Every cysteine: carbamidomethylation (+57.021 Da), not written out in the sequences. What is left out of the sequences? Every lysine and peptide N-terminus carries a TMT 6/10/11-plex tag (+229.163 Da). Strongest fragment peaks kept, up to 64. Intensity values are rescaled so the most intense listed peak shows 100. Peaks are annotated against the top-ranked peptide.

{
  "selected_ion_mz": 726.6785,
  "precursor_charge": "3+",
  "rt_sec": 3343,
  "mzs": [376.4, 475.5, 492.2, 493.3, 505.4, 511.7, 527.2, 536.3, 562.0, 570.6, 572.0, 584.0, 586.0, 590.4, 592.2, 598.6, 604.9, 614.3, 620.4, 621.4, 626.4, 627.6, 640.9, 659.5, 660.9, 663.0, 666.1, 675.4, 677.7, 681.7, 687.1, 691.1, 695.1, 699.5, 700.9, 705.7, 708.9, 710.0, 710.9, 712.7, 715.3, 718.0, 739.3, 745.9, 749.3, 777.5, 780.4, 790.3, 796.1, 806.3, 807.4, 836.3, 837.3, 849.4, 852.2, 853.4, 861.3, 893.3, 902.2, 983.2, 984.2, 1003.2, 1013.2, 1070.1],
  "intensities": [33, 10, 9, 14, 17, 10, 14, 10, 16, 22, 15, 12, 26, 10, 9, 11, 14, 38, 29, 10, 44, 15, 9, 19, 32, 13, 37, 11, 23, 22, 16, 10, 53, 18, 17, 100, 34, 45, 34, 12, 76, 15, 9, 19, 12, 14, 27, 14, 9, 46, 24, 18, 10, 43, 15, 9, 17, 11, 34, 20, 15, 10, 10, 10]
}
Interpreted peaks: 376.4 is y1 | 749.3 is y4 | 806.3 is y5 | 598.6 is y9 2+ | 836.3 is b5 | 687.1 is b10 2+ | 715.3 is b11 2+ | 902.2 is b14 2+ | 505.4 is y2 or b2 | 620.4 is y3 or b3 | 807.4 is y5 M+1 | 837.3 is b5 M+1
Putative IDs:
- FQDSEFSSSQGEDEK (confidence 0.90)
Molecular formula: C87[13C]8H142N20[15N]2O36 | Precursor error: -1.4 ppm | Explained intensity: 24% | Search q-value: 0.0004 | Protein's organism: Homo sapiens | Order not shown by the fragments: F1-E5, S7-Q10, E12-E14

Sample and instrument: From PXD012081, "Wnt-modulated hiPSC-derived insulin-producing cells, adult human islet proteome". The sample derives from Homo sapiens. The sample: run type: fraction series; material: hiPSC-derived pancreatic endocrine cells and adult pancreatic islets (mixed in TMT pool); extract: basic pH reversed-phase peptide fraction. Proteins were subjected to digestion with trypsin. Instrument used: Orbitrap Fusion. Fragmentation used: CID. Fragment masses are of low resolution, good to about 0.5 m/z.